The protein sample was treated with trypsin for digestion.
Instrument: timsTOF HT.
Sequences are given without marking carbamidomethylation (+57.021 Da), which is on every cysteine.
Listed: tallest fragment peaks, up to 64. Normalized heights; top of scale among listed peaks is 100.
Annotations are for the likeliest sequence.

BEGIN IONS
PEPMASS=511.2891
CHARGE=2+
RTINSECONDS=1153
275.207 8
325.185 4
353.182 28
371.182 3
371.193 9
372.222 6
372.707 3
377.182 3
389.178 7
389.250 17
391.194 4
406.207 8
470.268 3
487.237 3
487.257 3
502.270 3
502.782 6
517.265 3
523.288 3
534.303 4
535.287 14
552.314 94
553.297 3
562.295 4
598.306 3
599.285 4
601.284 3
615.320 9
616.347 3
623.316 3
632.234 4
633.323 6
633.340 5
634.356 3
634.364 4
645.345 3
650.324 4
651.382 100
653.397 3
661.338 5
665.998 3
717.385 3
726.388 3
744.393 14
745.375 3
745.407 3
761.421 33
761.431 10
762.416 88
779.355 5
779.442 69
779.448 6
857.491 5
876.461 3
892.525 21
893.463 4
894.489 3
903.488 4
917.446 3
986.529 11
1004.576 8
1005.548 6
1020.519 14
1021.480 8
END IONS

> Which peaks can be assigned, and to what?
275.207 y2
389.250 y3
552.314 y4
651.382 y5
779.442 y6
892.525 y7
371.193 b3
633.323 b5
372.222 y3-NH3
534.303 y4-H2O
535.287 y4-NH3
634.356 y5-NH3
762.416 y6-NH3
353.182 b3-H2O
615.320 b5-H2O
377.182 internal-VYN
406.207 internal-YNK

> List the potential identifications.
ELQVYNKK [near certain]